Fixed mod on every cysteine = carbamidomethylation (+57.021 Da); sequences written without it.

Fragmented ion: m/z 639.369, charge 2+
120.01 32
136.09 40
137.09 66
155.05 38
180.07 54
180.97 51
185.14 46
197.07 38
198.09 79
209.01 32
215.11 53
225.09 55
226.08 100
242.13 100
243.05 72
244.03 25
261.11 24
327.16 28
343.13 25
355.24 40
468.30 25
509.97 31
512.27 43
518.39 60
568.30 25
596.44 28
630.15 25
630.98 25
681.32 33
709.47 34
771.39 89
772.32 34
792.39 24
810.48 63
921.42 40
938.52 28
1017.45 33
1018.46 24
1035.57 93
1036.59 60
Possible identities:
  QNPQTLQLISK(+8.01) (confidence 99%)
Mods: a heavy SILAC label on K11
Formula: C49[13C]6H96N14[15N]2O18
Theoretical neutral mass: 1276.7230 Da
Explained intensity: 46%
Backbone bonds with an ion: 9 of 10
Taxon: Homo sapiens
Residues whose order the peaks leave open: Q1-N2
Interpreted peaks: 137.09 y(1)-H2O, 155.05 y(1), 215.11 a(2), 225.09 b(2)-H2O, 226.08 b(2)-NH3, 242.13 y(2), 355.24 y(3), 468.30 y(4), 518.39 y(9) 2+, 596.44 y(5), 630.15 prec-H2O 2+, 709.47 y(6), 792.39 b(7)-H2O, 810.48 y(7), 938.52 y(8), 1035.57 y(9)

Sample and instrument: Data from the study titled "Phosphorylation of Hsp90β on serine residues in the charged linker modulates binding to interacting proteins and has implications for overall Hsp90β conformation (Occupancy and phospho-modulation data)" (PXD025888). The sample was sourced from Homo sapiens. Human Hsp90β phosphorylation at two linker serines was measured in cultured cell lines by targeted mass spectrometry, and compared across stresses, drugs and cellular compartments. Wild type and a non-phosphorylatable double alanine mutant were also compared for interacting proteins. Instrument: Orbitrap Fusion. Expect fragment mass errors of up to 0.5 m/z.